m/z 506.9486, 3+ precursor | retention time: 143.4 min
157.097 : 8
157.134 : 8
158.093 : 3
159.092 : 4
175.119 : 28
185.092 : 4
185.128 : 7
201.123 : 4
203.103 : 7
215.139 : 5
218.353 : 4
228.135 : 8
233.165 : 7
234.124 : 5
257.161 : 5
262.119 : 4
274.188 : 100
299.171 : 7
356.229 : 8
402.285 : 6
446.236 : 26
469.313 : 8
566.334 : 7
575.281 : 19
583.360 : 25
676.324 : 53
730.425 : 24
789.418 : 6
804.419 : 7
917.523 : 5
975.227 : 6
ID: KGVAINFLTEGDVR (prob. 99%)
Modifications: none | Elemental formula: C67H111N19O21 | Precursor error: +2.5 ppm | Backbone bonds with an ion: 9 of 13 | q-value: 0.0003
Assignments: int. GV (157.097), int. AI-CO (157.134), y1-NH3 (158.093), y1 (175.119), int. AI (185.128), int. LT (215.139), int. IN (228.135), int. NF-CO (234.124), y2-NH3 (257.161), int. NF (262.119), y2 (274.188), int. AIN (299.171), b4 (356.229), y4 (446.236), b5 (469.313), b6-NH3 (566.334), y5 (575.281), b6 (583.360), y6 (676.324), b7 (730.425), y7 (789.418)

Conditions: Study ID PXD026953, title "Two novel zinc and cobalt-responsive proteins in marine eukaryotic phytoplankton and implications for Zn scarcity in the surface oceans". Conditions of this sample: organism: Thalassiosira pseudonana; strain: CCMP1335; material: whole cells; treatment: cobalt added (no zinc); time: log phase; medium: EDTA-buffered trace metal seawater medium. The protease here was trypsin. MS/MS acquired on Q Exactive.